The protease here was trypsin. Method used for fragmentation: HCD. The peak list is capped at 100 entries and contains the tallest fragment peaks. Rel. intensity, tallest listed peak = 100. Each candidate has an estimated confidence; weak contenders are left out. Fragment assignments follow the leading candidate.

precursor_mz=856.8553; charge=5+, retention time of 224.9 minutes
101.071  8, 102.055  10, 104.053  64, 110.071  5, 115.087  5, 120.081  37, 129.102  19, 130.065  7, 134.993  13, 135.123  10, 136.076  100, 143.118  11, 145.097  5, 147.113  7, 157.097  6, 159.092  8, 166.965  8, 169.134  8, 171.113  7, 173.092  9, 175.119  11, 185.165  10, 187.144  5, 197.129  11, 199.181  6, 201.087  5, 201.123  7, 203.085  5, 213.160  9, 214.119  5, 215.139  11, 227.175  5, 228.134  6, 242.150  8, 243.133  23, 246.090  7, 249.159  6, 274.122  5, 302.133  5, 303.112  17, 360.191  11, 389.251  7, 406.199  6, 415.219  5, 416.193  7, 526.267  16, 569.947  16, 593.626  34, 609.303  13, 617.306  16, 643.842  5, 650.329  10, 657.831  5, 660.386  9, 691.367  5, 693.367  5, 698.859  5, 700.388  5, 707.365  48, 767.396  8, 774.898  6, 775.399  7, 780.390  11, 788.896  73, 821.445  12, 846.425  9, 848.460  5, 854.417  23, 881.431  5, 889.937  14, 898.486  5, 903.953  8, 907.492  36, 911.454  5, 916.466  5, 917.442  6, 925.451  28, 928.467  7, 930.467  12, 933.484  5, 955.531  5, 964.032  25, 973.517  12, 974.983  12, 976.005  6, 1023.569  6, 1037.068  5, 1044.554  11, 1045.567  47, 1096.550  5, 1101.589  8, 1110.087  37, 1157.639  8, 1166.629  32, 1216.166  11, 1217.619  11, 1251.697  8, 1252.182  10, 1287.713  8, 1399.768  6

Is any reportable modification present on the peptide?
The answer is yes: carbamylation on the N-terminus.

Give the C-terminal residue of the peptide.
It is lysine (K).

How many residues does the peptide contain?
Residue count: 40.

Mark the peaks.
y1 +K = 147.113, y3 +NK = 389.251, y9 = 973.517, y10 +A = 1044.554, y11 +L = 1157.639, y12^2+ +E = 643.842, y13 +L = 1399.768, y13^2+ = 700.388, y15^2+ +EI = 821.445, y17^2+ +TA = 907.492, y18^2+ +L = 964.032, y19^2+ +Y = 1045.567, y20^2+ +E = 1110.087, y21^2+ +L = 1166.629, y22^2+ +V = 1216.166, b12^2+ = 609.303, b13^2+ +P = 657.831, b14^2+ +V = 707.365, b15^2+ +Y = 788.896, b15^3+ = 526.267, b16^2+ +M = 854.417, b16^3+ = 569.947, b17^2+ +A = 889.937, b17^3+ = 593.626, b18^2+ +A = 925.451, b18^3+ = 617.306, b19^2+ +V = 974.983, b19^3+ = 650.329, y1-H2O = 129.102, y8-H2O = 898.486, y16-NH3^2+ = 848.460, b15-NH3^2+ = 780.390, int. AV-CO = 143.118, int. TA-CO = 145.097, int. VG = 157.097, int. PV-CO = 169.134, int. AV = 171.113, int. TA = 173.092, int. VL-CO = 185.165, int. LT-CO = 187.144, int. PV = 197.129, int. IL-CO = 199.181, int. AE = 201.087, int. MA = 203.085, int. VL = 213.160, int. LT = 215.139, int. IL = 227.175, int. VGA = 228.134, int. AAV = 242.150, int. LE = 243.133, int. MAA = 274.122, int. TAE = 302.133, int. PVY = 360.191, int. LEY = 406.199, int. LTAE = 415.219, imm(E) = 102.055, imm(M) = 104.053, imm(Y) = 136.076

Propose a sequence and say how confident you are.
{"[+43.0058]-KGNYAERVGAGAPVYMAAVLEYLTAEILELAGNAARDNKK": "90%"}

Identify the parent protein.
Histone H2A type 2-A (H2AC18, Q6FI13), residues 37 to 76 (other genes whose proteins hold it: 1).